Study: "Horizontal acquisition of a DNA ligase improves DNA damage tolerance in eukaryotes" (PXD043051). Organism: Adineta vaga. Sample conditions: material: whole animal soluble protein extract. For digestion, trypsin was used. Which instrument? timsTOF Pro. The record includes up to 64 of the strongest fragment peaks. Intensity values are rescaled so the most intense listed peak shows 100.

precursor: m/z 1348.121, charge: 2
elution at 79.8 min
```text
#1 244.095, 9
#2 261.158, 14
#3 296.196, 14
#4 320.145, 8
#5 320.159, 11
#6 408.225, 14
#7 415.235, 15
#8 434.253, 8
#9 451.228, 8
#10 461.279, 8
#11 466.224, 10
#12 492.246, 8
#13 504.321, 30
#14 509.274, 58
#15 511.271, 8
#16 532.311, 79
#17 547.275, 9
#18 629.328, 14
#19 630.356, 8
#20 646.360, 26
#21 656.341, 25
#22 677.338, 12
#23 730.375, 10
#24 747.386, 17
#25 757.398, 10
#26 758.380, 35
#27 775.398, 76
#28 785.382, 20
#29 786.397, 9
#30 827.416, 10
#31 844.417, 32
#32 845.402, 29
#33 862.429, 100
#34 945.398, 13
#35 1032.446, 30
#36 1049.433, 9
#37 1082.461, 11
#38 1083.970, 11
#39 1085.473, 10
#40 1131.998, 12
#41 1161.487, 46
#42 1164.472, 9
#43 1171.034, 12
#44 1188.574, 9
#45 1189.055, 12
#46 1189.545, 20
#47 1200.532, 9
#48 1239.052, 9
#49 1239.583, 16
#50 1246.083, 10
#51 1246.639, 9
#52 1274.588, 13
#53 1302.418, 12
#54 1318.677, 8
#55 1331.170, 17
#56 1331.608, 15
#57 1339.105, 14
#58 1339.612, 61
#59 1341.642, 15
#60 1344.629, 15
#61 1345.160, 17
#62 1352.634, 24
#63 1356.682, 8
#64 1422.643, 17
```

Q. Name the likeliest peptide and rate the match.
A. {"FATLVNESPNNSFIESC(cam)EFTFNK": 0.99}

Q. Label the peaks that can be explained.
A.
| m/z | ion |
|---|---|
| 261.158 | y2 |
| 408.225 | y3 |
| 509.274 | y4 |
| 656.341 | y5 |
| 785.382 | y6 |
| 945.398 | y7 |
| 1032.446 | y8 |
| 1161.487 | y9 |
| 1082.461 | y18(2+) |
| 1131.998 | y19(2+) |
| 1239.052 | y21(2+) |
| 320.159 | b3 |
| 532.311 | b5 |
| 646.360 | b6 |
| 775.398 | b7 |
| 862.429 | b8 |
| 1274.588 | b12 |
| 492.246 | y4-17 |
| 415.235 | b4-18 |
| 629.328 | b6-17 |
| 757.398 | b7-18 |
| 758.380 | b7-17 |
| 844.417 | b8-18 |
| 845.402 | b8-17 |
| 504.321 | a5 |
| 1339.105 | prec-18(2+) |
| 1339.612 | prec-17(2+) |